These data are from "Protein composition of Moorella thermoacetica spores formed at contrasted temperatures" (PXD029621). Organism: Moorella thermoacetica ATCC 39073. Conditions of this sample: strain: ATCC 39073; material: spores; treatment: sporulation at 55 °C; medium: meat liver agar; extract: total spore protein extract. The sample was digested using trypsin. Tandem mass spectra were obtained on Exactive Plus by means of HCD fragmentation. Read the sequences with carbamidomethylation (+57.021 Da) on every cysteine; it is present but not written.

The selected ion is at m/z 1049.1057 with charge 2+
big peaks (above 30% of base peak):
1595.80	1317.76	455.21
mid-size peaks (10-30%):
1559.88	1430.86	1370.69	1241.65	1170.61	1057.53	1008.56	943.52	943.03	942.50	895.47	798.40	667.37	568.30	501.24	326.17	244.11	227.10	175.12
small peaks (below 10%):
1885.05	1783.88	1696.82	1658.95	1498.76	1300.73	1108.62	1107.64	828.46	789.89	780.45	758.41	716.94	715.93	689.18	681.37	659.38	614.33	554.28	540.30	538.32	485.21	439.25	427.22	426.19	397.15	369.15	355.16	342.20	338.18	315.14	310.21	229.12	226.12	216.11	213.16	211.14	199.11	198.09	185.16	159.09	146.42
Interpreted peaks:
- 175.12: y1
- 758.41: y6
- 895.47: y7
- 1008.56: y8
- 1317.76: y11
- 659.38: y11^2
- 1430.86: y12
- 715.93: y12^2
- 1559.88: y13
- 1658.95: y14
- 1885.05: y16
- 943.03: y16^2
- 213.16: b2
- 310.21: b3
- 439.25: b4
- 538.32: b5
- 667.37: b6
- 780.45: b7
- 1300.73: y11-NH3
- 185.16: a2
- 326.17: PEV internal
- 342.20: VEI internal
- 455.21: PEVE internal
- 568.30: PEVEI internal
- 943.52: y16^2+i
Proposed sequence: VLPEVEIPLVIHVNELQR
ID confidence: very strong, 99%
Alternative assignments: none in contention
Explained intensity: 50% | Bonds covered: 10 of 17 | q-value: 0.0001 | Stretches of unproven order: V1-L2, P8-V10, V13-Q17